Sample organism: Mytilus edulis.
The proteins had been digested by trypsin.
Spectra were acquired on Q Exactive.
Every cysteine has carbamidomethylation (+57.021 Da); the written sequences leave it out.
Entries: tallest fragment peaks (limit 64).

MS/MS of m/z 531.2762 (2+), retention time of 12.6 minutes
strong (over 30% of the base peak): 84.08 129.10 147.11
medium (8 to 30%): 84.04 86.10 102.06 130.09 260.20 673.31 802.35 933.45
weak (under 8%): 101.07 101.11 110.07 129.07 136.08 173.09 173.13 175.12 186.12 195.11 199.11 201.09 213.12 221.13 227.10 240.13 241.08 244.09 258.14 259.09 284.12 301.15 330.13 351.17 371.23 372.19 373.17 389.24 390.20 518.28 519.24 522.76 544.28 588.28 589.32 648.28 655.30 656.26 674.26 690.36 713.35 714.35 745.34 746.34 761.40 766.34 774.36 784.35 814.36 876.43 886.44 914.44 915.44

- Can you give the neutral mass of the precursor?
  (m/z − 1.00728) × 2 = 1060.538 Da.

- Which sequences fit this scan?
  KGDATAEEIK
Confidence in the match: 0.99
Lower-ranked matches: nothing close

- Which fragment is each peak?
  84.04	immonium E-H2O
84.08	immonium K-NH3
86.10	immonium L/I
101.11	a1
102.06	immonium E
129.10	y1-H2O
130.09	y1-NH3
147.11	y1
186.12	b2
244.09	internal-GDA
260.20	y2
284.12	b3-NH3
301.15	b3
330.13	internal-AEE
371.23	y3-H2O
372.19	b4
373.17	internal-ATAE
389.24	y3
518.28	y4
522.76	prec-NH3^2+
544.28	b6
589.32	y5
655.30	b7-H2O
673.31	b7
690.36	y6
761.40	y7
774.36	a8
802.35	b8
876.43	y8
915.44	b9
933.45	y9

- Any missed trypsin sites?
  1 found, after K1.

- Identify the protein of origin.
  60S ribosomal protein L13 (MEDL_4024, A0A8S3PX76), residues 129 to 138.

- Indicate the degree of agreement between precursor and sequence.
  theoretical_mz=531.2773; error=-2.1 ppm.